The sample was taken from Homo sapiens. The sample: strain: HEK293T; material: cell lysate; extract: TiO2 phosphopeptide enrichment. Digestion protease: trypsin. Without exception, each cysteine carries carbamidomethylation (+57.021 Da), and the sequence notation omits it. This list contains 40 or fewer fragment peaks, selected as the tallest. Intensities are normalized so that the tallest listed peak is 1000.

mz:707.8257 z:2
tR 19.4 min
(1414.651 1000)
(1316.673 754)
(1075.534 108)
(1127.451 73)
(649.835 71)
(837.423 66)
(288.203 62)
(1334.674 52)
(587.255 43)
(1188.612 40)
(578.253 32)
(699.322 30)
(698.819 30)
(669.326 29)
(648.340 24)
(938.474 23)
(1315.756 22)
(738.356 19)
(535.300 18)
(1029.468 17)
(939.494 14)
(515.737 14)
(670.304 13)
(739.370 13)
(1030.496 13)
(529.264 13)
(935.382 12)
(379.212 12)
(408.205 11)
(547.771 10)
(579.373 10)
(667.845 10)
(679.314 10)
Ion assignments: 288.203 is y2; 669.326 is y5; 935.382 is y7; 587.255 is y9++; 679.314 is y11++; 379.212 is b4; 1127.451 is b10; 738.356 is y6-H3PO4; 837.423 is y7-H3PO4; 938.474 is y8-H3PO4; 1075.534 is y9-H3PO4; 578.253 is y9-H2O++; 1188.612 is y10-H3PO4; 670.304 is y11-H2O++; 648.340 is b7-H3PO4; 1029.468 is b10-H3PO4; 698.819 is prec-H2O++; 699.322 is prec-NH3++; 1414.651 is prec
Shortlist:
#1 GALHTVS(ph)HEDIR (very likely, 95%)
Modified residues: phosphorylation on S7
Molecular formula: C56H92N19O22P
Monoisotopic mass: 1413.6402 Da
Error: -2.4 ppm
Matched intensity: 62%
Bond coverage: 6 of 11